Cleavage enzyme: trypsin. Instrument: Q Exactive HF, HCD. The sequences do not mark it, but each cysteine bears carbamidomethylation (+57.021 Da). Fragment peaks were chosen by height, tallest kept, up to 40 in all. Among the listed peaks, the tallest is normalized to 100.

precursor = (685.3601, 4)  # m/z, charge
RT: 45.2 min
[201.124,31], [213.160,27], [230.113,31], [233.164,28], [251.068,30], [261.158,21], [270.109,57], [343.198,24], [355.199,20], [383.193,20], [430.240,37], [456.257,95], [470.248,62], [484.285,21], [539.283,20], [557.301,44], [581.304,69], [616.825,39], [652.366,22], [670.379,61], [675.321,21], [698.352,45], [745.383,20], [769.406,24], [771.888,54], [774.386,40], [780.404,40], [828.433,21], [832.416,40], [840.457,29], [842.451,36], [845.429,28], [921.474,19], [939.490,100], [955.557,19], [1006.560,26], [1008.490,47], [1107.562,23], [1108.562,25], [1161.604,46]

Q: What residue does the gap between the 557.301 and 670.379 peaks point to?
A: Observed 113.078, residue mass 113.084, matched to leucine or isoleucine (L/I).

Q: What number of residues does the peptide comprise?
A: Peptide length = 25 residues.

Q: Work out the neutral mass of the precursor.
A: 2737.411 Da, i.e. (m/z − 1.00728) × 4.

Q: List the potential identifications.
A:
  TQLVDLIGDQLFYAPSHAVADIHSK	99%

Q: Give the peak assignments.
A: y4 484.285 | y7 769.406 | y8 840.457 | y11 1161.604 | y11 2+ 581.304 | y12 2+ 616.825 | y13 2+ 698.352 | y14 2+ 771.888 | y15 2+ 828.433 | b2 230.113 | b3 343.198 | b5 557.301 | b6 670.379 | b5-H2O 539.283 | b6-H2O 652.366

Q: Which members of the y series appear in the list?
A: y4, y7, y8, y11, y12, y13, y14 and y15.